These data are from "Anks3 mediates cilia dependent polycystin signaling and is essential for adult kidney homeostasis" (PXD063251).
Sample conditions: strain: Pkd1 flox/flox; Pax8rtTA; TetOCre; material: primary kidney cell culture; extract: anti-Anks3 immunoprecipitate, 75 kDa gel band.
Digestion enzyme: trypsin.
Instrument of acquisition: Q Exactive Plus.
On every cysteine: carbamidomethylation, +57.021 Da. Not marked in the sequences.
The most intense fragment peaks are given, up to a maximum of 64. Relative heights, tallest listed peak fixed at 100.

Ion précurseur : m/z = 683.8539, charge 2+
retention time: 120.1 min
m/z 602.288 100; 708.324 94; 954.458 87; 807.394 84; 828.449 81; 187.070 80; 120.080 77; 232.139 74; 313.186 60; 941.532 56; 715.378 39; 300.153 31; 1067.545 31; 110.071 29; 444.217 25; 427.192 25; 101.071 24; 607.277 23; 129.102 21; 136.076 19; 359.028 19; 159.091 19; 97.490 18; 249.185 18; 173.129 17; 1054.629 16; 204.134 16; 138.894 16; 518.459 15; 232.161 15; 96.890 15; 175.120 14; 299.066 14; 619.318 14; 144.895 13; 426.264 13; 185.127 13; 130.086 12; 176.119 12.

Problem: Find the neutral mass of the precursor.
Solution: 1365.693 Da, found by subtracting 1.00728 from the m/z and multiplying the difference by 2.

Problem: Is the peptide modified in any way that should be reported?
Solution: None.

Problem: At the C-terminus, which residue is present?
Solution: Arginine, written R.

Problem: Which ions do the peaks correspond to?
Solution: 175.12 = y1+ +R | 232.14 = y2+ +G | 444.22 = y4+ +PD | 607.28 = y5+ +Y | 708.32 = y6+ +T | 807.39 = y7+ +V | 954.46 = y8+ +F | 1067.55 = y9+ +L | 187.07 = b2+ +EG | 300.15 = b3+ +I | 427.19 = y4-NH3+ | 120.08 = Imm-F | 136.08 = Imm-Y

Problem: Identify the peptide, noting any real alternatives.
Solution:
1. EGILFVTYPDGR - confident, 99%